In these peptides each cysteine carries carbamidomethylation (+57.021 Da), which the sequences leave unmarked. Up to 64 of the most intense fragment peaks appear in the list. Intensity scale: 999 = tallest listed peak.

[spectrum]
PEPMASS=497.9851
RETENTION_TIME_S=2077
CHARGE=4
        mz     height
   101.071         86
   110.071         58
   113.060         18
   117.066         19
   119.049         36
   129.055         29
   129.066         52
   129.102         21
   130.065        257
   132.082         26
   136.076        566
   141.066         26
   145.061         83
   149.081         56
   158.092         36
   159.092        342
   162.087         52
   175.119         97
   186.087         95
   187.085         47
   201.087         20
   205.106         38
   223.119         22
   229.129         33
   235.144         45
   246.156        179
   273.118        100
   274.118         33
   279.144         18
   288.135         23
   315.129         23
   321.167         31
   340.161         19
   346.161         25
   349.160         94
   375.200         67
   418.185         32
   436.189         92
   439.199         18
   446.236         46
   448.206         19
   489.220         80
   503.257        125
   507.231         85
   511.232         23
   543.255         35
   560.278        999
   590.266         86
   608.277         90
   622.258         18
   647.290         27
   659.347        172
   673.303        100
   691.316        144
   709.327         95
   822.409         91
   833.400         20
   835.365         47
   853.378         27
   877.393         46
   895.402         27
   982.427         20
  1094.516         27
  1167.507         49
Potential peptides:
- [Delta:H(2)C(2)]-NAHSATTWSGQYVGGAEAR (80%)
- other (20%)
Observed mass: 1987.911 Da
Peak annotations: 175.119 -> y1, 246.156 -> y2, 375.200 -> y3, 446.236 -> y4, 503.257 -> y5, 560.278 -> y6, 659.347 -> y7, 822.409 -> y8, 1094.516 -> y11, 141.066 -> b1, 349.160 -> b3, 436.189 -> b4, 507.231 -> b5, 608.277 -> b6, 709.327 -> b7, 895.402 -> b8, 448.206 -> b8^2+, 982.427 -> b9, 1167.507 -> b11, 158.092 -> y1-17, 229.129 -> y2-17, 543.255 -> y6-17, 418.185 -> b4-18, 489.220 -> b5-18, 590.266 -> b6-18, 346.161 -> b7-18^2+, 877.393 -> b8-18, 439.199 -> b8-18^2+, 511.232 -> b10-18^2+, 321.167 -> a3, 117.066 -> internal SG-28, 129.066 -> internal GA, 145.061 -> internal SG, 186.087 -> internal GQ, 201.087 -> internal AE, 273.118 -> internal SGQ, 274.118 -> internal WS, 288.135 -> internal TW, 315.129 -> internal GGAE, 101.071 -> imm(Q), 110.071 -> imm(H), 136.076 -> imm(Y), 159.092 -> imm(W)

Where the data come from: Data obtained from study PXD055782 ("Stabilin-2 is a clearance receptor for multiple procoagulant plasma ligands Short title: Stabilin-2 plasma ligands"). Source species: Homo sapiens. The proteins underwent trypsin digestion. The instrument was Q Exactive, and the fragmentation method was HCD.